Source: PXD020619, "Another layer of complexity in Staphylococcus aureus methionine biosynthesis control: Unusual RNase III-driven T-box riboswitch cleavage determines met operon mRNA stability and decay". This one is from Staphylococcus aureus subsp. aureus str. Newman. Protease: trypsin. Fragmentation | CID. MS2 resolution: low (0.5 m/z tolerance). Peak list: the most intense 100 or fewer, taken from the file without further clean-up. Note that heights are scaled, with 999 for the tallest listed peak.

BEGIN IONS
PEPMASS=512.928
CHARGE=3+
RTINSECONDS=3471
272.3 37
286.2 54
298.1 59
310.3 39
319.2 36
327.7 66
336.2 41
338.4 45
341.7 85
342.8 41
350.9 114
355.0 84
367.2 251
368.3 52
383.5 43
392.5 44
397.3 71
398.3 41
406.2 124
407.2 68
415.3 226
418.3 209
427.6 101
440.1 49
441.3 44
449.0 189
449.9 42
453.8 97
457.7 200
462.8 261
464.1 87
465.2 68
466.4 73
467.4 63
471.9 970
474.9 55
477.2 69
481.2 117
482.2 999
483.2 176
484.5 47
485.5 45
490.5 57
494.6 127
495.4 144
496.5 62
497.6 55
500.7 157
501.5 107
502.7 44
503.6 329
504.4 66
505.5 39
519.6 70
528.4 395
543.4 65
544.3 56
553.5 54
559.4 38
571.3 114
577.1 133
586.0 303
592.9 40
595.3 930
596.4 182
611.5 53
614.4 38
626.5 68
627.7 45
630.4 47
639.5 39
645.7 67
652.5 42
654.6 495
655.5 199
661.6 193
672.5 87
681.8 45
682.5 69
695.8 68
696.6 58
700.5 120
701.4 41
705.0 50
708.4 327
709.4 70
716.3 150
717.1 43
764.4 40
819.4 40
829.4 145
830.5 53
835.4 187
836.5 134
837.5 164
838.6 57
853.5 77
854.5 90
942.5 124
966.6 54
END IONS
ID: SKHFAEELLN(+0.98)GYK - 99%
Modified residues: deamidation on N10; Theoretical neutral mass: 1535.7620 Da; Intensity explained: 51%; Backbone bonds with an ion: 8 of 12; Organism: Staphylococcus aureus; Neutral mass: 1535.762 Da; Order taken from the database: S1-K2, F4-A5, G11-K13
Peak identities:
336.2 b3-NH3+
341.7 b6-H2O++
350.9 b6++
355.0 y6++
367.2 y3+
368.3 y3+ isotope
406.2 b7-H2O++
415.3 b7++
462.8 b8-H2O++
471.9 b8++
482.2 y4+
528.4 b9++
571.3 b5+
586.0 b10++
592.9 y10++
595.3 y5+
596.4 y5+ isotope
661.6 y11++
700.5 b6+
701.4 b6+ isotope
708.4 y6+
709.4 y6+ isotope
829.4 b7+
830.5 b7+ isotope
837.5 y7+
838.6 y7+ isotope
942.5 b8+
966.6 y8+